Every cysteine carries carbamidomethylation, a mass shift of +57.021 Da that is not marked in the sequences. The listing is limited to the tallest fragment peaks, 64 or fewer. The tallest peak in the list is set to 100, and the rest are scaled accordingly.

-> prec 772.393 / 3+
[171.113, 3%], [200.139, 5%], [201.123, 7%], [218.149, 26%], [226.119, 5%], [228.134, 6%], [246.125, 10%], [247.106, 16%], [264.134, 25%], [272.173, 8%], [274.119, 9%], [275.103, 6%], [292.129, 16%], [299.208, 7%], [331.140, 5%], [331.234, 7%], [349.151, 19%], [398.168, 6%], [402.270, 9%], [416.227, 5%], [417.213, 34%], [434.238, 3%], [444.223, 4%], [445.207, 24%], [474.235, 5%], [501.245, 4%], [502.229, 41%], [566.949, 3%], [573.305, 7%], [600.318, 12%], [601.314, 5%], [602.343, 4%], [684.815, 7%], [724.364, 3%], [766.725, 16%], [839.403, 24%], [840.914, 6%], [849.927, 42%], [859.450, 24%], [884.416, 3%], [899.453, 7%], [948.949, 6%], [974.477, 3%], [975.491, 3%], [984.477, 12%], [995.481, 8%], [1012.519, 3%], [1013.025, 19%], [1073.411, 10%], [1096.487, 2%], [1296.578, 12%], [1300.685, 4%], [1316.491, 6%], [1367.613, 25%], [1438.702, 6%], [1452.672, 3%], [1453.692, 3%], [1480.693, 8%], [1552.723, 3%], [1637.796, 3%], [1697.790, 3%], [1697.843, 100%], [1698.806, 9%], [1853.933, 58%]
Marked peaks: 218.149 is y2, 331.234 is y3, 402.270 is y4, 859.450 is y9, 974.477 is y10, 601.314 is y12 2+, 1300.685 is y13, 1697.843 is y17, 1853.933 is y19, 1012.519 is y21 2+, 292.129 is b2, 349.151 is b3, 200.139 is y2-H2O, 201.123 is y2-NH3, 840.914 is y17-NH3 2+, 975.491 is y20-NH3 2+, 274.119 is b2-H2O, 275.103 is b2-NH3, 331.140 is b3-H2O, 444.223 is b4-H2O, 445.207 is b4-NH3, 501.245 is b5-H2O, 502.229 is b5-NH3, 600.318 is b6-H2O, 1438.702 is b14-H2O, 884.416 is b18-NH3 2+, 264.134 is a2, 171.113 is GI internal, 226.119 is PQ internal, 228.134 is GIG internal, 398.168 is PQGD internal
Candidate: QYGIGVPQGDVARN(deam)GAEAEAIAK
Confidence in the match: 0.99
Elemental formula: C99H159N29O35
Theoretical neutral mass: 2314.1553 Da
Explained intensity: 58%
Bond coverage: 11 of 22
Protein: Succinate--CoA ligase [ADP-forming] subunit beta, mitochondrial (SMACR_00014, A0A8S8ZFW9)
Location: 50-72
Measured neutral mass: 2314.157 Da

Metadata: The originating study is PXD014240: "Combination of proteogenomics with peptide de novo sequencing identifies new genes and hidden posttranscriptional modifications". Sample source (organism): Sordaria macrospora. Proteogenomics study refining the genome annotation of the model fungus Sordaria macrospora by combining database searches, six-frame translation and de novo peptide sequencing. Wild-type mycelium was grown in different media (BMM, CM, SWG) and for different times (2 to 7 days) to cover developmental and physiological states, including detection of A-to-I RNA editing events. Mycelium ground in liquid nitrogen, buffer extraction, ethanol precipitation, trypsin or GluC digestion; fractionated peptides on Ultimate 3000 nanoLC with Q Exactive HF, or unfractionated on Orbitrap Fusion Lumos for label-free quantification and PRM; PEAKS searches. Sample details: strain: R19027 (wild type); genotype: wild type; genome: PRJNA391581; material: mycelium; time: 7 days; medium: BMM liquid medium; method: trypsin digestion, pH 8. Cleavage enzyme: trypsin.